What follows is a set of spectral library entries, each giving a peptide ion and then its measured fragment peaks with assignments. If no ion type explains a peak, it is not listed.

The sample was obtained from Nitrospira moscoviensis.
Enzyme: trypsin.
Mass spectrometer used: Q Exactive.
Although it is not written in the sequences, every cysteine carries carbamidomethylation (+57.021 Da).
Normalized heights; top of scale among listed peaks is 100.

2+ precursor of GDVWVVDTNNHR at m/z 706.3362
159.091	100	Imm-W
175.118	25	y1
258.159	21	int VW-28
272.122	21	b3
286.154	24	int VW
312.176	8	y2
385.222	5	int VWV
426.217	4	y3
430.208	8	a4
458.202	26	b4
557.271	8	b5
623.295	5	y5-18
641.309	41	y5
756.334	30	y6
838.369	9	y7-17
855.403	68	y7
937.435	5	y8-17
954.474	37	y8
1140.553	6	y9
Confidence: firm, 99%

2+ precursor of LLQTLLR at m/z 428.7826
74.061	2	Imm-T
84.045	6	Imm-Q-17
86.097	100	Imm-L/I
101.071	8	Imm-Q
158.091	2	y1-17
175.118	15	y1
199.180	36	a2
227.175	8	b2
271.176	2	y2-17
288.202	2	y2
306.694	7	y5-18^2+
401.285	3	y3
502.329	11	y4
612.379	6	y5-18
613.365	4	y5-17
630.390	17	y5
Confidence: firm, 99%